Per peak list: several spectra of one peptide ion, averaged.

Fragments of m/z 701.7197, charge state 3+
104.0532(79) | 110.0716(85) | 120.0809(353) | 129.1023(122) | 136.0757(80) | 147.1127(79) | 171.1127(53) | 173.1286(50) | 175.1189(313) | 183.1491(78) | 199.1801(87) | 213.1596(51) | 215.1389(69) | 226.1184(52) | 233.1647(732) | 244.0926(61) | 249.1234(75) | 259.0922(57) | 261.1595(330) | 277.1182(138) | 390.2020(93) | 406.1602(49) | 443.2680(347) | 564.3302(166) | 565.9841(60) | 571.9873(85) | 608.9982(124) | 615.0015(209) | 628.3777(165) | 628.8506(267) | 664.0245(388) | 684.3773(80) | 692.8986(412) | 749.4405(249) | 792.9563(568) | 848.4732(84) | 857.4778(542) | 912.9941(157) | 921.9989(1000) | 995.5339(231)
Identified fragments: {"y1+ +R": 175.1189, "y6+": 628.3777, "y8++ +TR": 443.2680, "y10++ +IE": 564.3302, "y11++ +E": 628.8506, "y12++ +K": 692.8986, "y13++ +L": 749.4405, "y14++ +S": 792.9563, "y15++ +E": 857.4778, "y15+++": 571.9873, "y16++ +E": 921.9989, "y16+++": 615.0015, "y17++ +F": 995.5339, "y17+++": 664.0245, "b2+ +LF": 261.1595, "b3+ +E": 390.2020, "y15-H2O++": 848.4732, "y16-H2O++": 912.9941, "a2+": 233.1647, "internal-IV": 213.1596, "internal-FE-CO": 249.1234, "internal-EE": 259.0922, "internal-FE": 277.1182, "internal-FEE": 406.1602, "immonium F": 120.0809}
Ranked matches:
1) LFEESLKEIETRPGSIVR [very high, 99%]
Chemical formula: C93H155N25O30
Calculated mass: 2102.1372 Da
Bonds covered: 11 of 17
Protein match: Small ribosomal subunit protein bS1 (rpsA, P0AG67)
Residues: 8-25
Taxon: Escherichia coli

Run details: Taxon: Escherichia coli. Peptide fragmentation: HCD.